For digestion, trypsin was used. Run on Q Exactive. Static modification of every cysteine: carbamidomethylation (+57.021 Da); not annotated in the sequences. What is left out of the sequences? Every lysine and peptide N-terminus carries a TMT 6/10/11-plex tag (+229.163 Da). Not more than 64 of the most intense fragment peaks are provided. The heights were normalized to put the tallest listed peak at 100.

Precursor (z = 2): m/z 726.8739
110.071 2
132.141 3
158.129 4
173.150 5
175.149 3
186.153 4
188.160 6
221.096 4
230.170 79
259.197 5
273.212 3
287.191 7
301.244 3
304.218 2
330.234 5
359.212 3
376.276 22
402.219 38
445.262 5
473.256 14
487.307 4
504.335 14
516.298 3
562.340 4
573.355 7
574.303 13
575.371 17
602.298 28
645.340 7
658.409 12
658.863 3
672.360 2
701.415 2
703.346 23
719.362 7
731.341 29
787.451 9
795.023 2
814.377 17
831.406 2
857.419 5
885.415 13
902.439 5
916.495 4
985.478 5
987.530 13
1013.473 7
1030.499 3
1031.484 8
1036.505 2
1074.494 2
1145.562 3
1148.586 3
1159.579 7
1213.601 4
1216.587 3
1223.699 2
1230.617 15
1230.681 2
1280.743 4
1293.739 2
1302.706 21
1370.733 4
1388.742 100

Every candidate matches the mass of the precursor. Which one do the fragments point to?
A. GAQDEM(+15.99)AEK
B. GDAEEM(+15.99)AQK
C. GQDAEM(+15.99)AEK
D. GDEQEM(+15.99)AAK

B. b and y ions that find a matching peak: 2 for A, 8 for B, 2 for C and 3 for D.

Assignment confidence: very strong, 99%
Ion assignments:
intact tag: 230.170
a1: 259.197
b1: 287.191
y1: 376.276
b2: 402.219
a3: 445.262
b3: 473.256
y2-NH3: 487.307
y2: 504.335
a4: 574.303
y3: 575.371
b4: 602.298
y4-CH4SO: 658.409
a5: 703.346
b5: 731.341
y5-CH4SO: 787.451
b6-CH4SO: 814.377
b7-CH4SO: 885.415
y6-CH4SO: 916.495
y7-CH4SO: 987.530
b8-CH4SO: 1013.473